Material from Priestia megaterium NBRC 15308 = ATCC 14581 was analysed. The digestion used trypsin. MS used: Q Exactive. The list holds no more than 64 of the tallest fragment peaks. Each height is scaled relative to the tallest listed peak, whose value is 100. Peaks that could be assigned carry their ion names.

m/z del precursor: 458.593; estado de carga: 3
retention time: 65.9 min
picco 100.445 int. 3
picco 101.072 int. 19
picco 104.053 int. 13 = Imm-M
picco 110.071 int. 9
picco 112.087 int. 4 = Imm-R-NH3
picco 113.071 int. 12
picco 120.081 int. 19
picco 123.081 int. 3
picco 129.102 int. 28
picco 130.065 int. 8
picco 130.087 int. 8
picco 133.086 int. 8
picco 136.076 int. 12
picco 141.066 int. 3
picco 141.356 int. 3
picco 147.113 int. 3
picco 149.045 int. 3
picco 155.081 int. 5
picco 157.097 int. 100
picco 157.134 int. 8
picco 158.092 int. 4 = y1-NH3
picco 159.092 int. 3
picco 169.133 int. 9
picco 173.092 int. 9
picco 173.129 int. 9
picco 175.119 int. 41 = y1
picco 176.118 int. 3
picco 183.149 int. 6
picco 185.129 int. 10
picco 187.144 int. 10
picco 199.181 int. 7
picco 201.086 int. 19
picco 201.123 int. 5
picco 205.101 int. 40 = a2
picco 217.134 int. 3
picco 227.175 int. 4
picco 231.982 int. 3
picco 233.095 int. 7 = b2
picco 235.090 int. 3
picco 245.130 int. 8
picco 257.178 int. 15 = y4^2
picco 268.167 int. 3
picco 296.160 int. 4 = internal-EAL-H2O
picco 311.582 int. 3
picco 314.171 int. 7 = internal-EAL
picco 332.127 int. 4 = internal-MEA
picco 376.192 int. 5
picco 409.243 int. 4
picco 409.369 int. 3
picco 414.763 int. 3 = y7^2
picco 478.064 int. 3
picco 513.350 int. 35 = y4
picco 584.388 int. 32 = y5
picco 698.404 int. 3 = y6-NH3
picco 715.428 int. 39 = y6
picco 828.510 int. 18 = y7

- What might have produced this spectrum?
  TMEALLMAPIKR
Chance of being right: 99%
Other contenders: none

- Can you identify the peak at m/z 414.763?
  The identity of the m/z 414.763 peak is y7^2: the last 7 residues (LMAPIKR), charge 2+.

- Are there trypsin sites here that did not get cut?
  Count: 1. Location: after K11.

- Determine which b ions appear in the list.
  b2.

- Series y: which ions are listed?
  y1, y4, y5, y6 and y7.